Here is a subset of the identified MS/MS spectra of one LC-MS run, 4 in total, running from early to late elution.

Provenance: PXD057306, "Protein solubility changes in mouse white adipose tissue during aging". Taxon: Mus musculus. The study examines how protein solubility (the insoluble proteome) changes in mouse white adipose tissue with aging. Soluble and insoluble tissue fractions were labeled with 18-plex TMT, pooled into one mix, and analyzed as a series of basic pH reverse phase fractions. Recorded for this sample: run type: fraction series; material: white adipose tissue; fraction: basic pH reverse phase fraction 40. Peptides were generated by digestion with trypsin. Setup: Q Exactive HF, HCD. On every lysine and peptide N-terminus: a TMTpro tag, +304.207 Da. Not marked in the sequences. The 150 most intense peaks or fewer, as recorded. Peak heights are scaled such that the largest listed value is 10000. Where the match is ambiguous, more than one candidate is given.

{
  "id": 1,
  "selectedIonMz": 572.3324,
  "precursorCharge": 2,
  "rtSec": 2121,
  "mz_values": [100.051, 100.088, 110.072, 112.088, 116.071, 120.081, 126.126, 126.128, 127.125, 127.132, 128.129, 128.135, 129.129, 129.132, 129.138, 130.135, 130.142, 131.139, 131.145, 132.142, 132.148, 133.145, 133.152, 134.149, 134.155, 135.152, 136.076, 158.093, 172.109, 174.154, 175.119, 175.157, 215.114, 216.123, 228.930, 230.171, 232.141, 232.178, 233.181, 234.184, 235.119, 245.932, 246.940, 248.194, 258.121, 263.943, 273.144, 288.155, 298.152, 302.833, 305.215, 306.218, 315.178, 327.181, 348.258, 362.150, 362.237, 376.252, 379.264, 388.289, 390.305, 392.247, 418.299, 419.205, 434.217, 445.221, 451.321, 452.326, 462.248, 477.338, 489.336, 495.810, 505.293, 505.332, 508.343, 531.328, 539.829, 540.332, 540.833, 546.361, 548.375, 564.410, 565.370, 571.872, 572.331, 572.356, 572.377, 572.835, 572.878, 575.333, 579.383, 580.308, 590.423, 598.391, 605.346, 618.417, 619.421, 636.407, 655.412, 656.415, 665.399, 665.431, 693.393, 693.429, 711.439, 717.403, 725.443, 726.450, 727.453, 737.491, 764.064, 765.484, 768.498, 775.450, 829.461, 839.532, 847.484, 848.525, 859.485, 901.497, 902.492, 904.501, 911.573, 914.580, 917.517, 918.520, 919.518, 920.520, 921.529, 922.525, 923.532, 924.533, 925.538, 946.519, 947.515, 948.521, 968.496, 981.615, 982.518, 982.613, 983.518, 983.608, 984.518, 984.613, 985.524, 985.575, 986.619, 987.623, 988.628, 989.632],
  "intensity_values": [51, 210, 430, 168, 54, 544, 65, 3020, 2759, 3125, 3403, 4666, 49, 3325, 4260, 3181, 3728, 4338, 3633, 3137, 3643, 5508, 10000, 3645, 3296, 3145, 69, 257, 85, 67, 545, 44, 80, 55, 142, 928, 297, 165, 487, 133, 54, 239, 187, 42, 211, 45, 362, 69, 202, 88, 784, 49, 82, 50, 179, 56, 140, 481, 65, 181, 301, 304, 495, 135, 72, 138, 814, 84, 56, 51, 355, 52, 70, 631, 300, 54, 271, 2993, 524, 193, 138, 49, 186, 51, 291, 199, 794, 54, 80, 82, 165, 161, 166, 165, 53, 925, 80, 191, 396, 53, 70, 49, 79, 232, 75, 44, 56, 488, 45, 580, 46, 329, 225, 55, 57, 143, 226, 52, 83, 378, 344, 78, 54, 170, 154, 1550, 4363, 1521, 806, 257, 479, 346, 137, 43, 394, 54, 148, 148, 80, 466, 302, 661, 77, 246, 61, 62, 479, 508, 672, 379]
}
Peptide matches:
* SLLFM[Oxidation]GR (confidence 0.90)
Interpreted peaks: 112.088 R-NH3 immonium, 120.081 F immonium, 126.126 tag reporter, 126.128 tag reporter, 127.125 tag reporter, 127.132 tag reporter, 128.129 tag reporter, 128.135 tag reporter, 129.129 tag reporter, 129.132 tag reporter, 129.138 tag reporter, 130.135 tag reporter, 130.142 tag reporter, 131.139 tag reporter, 131.145 tag reporter, 132.142 tag reporter, 132.148 tag reporter, 133.145 tag reporter, 133.152 tag reporter, 134.149 tag reporter, 134.155 tag reporter, 135.152 tag reporter, 158.093 y1-NH3, 175.119 y1, 215.114 y2-NH3, 232.141 y2, 305.215 whole tag, 306.218 whole tag+i, 315.178 y3-CH4SO, 362.150 y3-NH3, 392.247 b1, 462.248 y4-CH4SO, 477.338 a2, 505.332 b2, 540.332 precursor-CH4SO(2+), 540.833 precursor-CH4SO(2+)+i, 572.331 precursor(2+), 572.835 precursor(2+)+i, 575.333 y5-CH4SO, 590.423 a3, 618.417 b3, 619.421 b3+i, 737.491 a4, 765.484 b4, 848.525 b5-CH4SO

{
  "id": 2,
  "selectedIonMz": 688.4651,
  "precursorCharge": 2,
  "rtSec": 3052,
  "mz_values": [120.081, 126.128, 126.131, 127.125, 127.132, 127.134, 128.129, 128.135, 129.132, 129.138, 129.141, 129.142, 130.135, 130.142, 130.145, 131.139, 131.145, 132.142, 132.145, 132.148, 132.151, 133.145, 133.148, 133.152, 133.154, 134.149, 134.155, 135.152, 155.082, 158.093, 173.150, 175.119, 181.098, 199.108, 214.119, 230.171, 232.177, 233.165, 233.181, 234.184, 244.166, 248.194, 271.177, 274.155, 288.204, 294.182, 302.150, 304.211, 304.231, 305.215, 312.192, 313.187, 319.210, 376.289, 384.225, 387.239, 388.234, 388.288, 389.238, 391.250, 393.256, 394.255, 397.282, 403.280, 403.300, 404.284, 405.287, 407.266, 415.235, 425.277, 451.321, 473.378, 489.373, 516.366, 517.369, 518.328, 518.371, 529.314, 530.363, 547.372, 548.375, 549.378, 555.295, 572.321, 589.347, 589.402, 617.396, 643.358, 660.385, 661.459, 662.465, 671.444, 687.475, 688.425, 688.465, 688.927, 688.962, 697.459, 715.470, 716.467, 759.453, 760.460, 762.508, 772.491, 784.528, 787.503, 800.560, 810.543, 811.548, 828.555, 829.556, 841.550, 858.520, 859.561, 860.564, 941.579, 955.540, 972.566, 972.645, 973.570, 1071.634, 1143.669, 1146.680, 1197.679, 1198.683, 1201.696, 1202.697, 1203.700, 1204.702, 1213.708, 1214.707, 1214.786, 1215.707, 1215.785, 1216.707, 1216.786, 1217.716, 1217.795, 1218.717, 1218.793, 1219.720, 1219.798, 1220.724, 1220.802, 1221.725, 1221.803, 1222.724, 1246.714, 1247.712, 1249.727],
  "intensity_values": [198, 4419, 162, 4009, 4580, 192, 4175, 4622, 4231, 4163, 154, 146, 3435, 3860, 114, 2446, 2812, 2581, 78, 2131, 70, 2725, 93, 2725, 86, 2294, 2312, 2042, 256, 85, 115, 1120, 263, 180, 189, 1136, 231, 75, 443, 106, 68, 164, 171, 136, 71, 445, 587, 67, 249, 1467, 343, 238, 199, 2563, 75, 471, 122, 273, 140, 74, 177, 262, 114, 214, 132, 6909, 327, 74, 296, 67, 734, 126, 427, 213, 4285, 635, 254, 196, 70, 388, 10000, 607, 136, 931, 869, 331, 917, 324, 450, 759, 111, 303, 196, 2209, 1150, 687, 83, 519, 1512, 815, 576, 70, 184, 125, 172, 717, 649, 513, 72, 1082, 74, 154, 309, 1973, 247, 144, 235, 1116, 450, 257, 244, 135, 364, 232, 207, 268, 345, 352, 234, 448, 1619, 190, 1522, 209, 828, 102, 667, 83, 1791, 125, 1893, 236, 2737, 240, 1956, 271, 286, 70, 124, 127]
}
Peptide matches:
* VLPTIPK (confidence 0.99)
Interpreted peaks: 126.128 tag reporter, 126.131 tag reporter, 127.125 tag reporter, 127.132 tag reporter, 127.134 tag reporter, 128.129 tag reporter, 128.135 tag reporter, 129.132 tag reporter, 129.138 tag reporter, 129.141 tag reporter, 129.142 tag reporter, 130.135 tag reporter, 130.142 tag reporter, 130.145 tag reporter, 131.139 tag reporter, 131.145 tag reporter, 132.142 tag reporter, 132.145 tag reporter, 132.148 tag reporter, 132.151 tag reporter, 133.145 tag reporter, 133.148 tag reporter, 133.152 tag reporter, 133.154 tag reporter, 134.149 tag reporter, 134.155 tag reporter, 135.152 tag reporter, 181.098 internal PT-H2O, 199.108 internal PT, 294.182 internal LPT-H2O, 305.215 whole tag, 312.192 internal LPT, 376.289 a1, 404.284 b1, 405.287 b1+i, 425.277 internal LPTI, 451.321 y1, 489.373 a2, 517.369 b2, 518.371 b2+i, 530.363 y2-H2O, 548.375 y2, 549.378 y2+i, 661.459 y3, 662.465 y3+i, 687.475 a4, 688.465 precursor(2+), 688.962 precursor(2+)+i, 697.459 b4-H2O, 715.470 b4, 716.467 b4+i, 762.508 y4, 800.560 a5, 810.543 b5-H2O, 811.548 b5-H2O+i, 828.555 b5, 829.556 b5+i, 841.550 y5-H2O, 859.561 y5, 860.564 y5+i, 972.645 y6

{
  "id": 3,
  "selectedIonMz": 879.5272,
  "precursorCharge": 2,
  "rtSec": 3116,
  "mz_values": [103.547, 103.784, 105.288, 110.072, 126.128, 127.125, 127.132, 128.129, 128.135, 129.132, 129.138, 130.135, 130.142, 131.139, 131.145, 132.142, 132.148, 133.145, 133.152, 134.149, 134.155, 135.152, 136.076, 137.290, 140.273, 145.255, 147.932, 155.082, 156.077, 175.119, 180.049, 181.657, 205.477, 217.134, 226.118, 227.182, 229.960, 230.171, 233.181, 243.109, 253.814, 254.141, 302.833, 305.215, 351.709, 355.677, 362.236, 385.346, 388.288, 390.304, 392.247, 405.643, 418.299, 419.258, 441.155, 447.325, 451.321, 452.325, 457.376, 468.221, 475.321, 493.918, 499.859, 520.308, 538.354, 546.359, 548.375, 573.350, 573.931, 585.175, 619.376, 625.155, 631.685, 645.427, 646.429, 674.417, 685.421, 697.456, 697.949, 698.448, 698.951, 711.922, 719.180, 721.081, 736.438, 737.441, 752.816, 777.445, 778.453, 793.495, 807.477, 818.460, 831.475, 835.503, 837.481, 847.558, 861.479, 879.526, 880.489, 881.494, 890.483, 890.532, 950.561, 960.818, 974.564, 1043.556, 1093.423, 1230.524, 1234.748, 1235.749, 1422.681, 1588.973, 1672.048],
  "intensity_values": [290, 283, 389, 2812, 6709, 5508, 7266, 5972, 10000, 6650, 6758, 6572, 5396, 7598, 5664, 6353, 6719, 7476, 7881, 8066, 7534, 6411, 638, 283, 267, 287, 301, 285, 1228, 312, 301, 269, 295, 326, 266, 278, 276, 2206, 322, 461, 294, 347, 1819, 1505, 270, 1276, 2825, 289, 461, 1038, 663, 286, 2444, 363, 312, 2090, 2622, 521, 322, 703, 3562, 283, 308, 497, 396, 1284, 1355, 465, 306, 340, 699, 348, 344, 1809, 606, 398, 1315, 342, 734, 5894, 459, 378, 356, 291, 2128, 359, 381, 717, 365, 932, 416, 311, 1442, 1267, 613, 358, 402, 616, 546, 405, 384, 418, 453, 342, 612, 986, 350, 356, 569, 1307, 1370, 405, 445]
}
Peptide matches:
* NTVQNLVFSK (confidence 0.90)
Interpreted peaks: 126.128 tag reporter, 127.125 tag reporter, 127.132 tag reporter, 128.129 tag reporter, 128.135 tag reporter, 129.132 tag reporter, 129.138 tag reporter, 130.135 tag reporter, 130.142 tag reporter, 131.139 tag reporter, 131.145 tag reporter, 132.142 tag reporter, 132.148 tag reporter, 133.145 tag reporter, 133.152 tag reporter, 134.149 tag reporter, 134.155 tag reporter, 135.152 tag reporter, 305.215 whole tag, 419.258 b1, 451.321 y1, 452.325 y1+i, 520.308 b2, 538.354 y2, 619.376 b3, 685.421 y3, 861.479 b5, 879.526 precursor(2+), 974.564 b6

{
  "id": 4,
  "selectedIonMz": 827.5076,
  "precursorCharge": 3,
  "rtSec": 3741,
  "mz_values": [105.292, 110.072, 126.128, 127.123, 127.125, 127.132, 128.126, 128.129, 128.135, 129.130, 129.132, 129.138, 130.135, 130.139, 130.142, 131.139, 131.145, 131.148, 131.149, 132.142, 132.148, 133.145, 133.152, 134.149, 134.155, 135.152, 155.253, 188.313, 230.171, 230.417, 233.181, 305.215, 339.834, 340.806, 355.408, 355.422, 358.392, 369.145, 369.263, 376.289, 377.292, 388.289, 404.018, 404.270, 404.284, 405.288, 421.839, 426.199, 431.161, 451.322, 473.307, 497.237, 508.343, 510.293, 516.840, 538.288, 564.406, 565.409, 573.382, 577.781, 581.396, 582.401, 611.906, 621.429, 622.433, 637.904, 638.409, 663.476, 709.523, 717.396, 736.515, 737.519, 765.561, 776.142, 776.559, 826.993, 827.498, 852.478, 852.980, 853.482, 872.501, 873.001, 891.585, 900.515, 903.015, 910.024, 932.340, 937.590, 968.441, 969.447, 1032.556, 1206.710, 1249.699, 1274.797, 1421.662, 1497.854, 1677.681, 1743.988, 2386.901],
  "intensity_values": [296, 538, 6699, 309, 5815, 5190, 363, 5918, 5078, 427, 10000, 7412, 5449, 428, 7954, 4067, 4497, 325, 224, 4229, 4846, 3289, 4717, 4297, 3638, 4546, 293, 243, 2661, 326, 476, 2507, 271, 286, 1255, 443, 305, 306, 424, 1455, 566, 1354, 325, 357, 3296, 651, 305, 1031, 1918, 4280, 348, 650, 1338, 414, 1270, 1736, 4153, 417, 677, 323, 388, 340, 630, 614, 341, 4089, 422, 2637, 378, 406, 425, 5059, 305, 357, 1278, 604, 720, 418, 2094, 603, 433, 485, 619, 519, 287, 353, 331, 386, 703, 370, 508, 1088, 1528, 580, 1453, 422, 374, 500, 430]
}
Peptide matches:
* KPPTLEPSMDIVLK (confidence 0.99)
Interpreted peaks: 126.128 tag reporter, 127.123 tag reporter, 127.125 tag reporter, 127.132 tag reporter, 128.126 tag reporter, 128.129 tag reporter, 128.135 tag reporter, 129.130 tag reporter, 129.132 tag reporter, 129.138 tag reporter, 130.135 tag reporter, 130.139 tag reporter, 130.142 tag reporter, 131.139 tag reporter, 131.145 tag reporter, 131.148 tag reporter, 131.149 tag reporter, 132.142 tag reporter, 132.148 tag reporter, 133.145 tag reporter, 133.152 tag reporter, 134.149 tag reporter, 134.155 tag reporter, 135.152 tag reporter, 305.215 whole tag, 369.263 b1(2+), 431.161 internal PSMD, 451.322 y1, 516.840 b4(2+), 538.288 internal PPTLE, 564.406 y2, 565.409 y2+i, 573.382 b5(2+), 637.904 b6(2+), 638.409 b6(2+)+i, 663.476 y3, 709.523 a1, 737.519 b1, 776.559 y4, 852.980 b10(2+), 853.482 b10(2+)+i, 872.501 y13(2+), 873.001 y13(2+)+i, 891.585 y5, 900.515 b11-H2O(2+), 1206.710 y8, 1274.797 b6, 1743.988 y13